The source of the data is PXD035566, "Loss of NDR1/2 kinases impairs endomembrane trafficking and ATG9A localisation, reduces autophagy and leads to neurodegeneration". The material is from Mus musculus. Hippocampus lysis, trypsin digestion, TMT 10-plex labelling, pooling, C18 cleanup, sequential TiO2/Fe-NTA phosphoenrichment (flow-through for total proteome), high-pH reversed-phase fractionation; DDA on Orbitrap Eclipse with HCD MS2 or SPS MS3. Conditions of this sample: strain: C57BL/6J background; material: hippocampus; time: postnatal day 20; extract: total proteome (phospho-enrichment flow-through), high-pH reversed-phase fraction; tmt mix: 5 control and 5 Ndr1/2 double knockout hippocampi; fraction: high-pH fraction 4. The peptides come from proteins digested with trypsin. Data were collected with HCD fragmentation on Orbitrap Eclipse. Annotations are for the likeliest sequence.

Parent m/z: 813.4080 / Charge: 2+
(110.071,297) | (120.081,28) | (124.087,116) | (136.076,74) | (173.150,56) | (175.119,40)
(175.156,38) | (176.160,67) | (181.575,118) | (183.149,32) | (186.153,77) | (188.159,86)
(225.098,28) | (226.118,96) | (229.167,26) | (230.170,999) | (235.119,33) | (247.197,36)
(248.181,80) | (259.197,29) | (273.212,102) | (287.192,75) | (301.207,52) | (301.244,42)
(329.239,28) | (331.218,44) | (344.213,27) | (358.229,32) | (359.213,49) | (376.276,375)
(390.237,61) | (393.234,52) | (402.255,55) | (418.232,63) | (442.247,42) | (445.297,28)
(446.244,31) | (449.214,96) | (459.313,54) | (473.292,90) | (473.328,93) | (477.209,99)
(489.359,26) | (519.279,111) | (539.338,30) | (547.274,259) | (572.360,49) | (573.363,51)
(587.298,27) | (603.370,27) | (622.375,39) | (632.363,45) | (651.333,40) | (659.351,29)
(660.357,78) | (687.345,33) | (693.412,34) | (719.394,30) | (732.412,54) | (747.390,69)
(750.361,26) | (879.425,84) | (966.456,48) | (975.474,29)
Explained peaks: 230.170 = intact tag, 259.197 = a1, 287.192 = b1, 376.276 = y1, 390.237 = a2, 418.232 = b2, 473.292 = y2-H2O, 519.279 = a3, 547.274 = b3, 632.363 = a4, 651.333 = y3, 660.357 = b4, 719.394 = a5, 747.390 = b5, 879.425 = y5, 966.456 = y6, 975.474 = b7
Best hit: [TMT6plex]-GMEISPMC[Carbamidomethyl]DK[TMT6plex]
Est. probability: 0.99
Modifications: a TMT 6/10/11-plex tag on the N-terminus, carbamidomethylation on C8 and a TMT 6/10/11-plex tag on K10 | Elemental formula: C62[13C]8H118N14[15N]2O21S3 | Precursor error: -0.9 ppm | Explained intensity: 48% | Bond coverage: 7 of 9 | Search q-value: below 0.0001 | Observed mass: 1624.801 Da